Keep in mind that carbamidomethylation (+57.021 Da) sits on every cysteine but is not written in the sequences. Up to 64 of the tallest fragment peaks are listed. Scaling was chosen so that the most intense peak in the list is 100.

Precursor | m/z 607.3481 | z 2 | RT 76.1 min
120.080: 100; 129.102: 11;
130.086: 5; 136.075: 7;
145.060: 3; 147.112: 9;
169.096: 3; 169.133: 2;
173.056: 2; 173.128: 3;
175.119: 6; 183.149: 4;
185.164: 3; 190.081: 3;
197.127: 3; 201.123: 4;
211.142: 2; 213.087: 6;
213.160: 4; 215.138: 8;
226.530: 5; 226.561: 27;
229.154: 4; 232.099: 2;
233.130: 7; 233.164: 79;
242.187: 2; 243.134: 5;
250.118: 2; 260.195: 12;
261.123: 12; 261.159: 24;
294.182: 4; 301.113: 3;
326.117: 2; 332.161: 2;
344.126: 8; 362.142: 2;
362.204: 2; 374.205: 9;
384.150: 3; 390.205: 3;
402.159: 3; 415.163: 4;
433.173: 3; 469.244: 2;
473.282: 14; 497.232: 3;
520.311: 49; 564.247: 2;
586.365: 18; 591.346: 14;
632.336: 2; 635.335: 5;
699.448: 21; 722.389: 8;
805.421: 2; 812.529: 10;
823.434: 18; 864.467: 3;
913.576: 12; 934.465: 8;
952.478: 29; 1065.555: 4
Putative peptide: DGQTLILGGLAR
Match probability: 0.70
Alternatives: DGQTLIIGGLAR (confidence 0.25)
Neutral mass: 1212.682 Da
Labelled peaks (first sequence): 145.060 a2; 173.056 b2; 175.119 y1; 301.113 b3; 384.150 b4-H2O; 402.159 b4; 473.282 y5; 497.232 b5-H2O; 586.365 y6; 699.448 y7; 812.529 y8; 913.576 y9
Probably mixed in: FLETMAPYLK/2 at m/z 606.82, with 147.112 y1; 260.195 y2; 261.159 b2; 520.311 y4; 591.346 y5; 722.389 y6; 823.434 y7; 952.478 y8; 1065.555 y9

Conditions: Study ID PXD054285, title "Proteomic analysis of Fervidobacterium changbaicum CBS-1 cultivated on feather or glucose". Sample from Fervidobacterium changbaicum. Conditions of this sample: strain: CBS-1; genome: CP026721. Cleavage enzyme: trypsin. Instrument used: Orbitrap Exploris 480.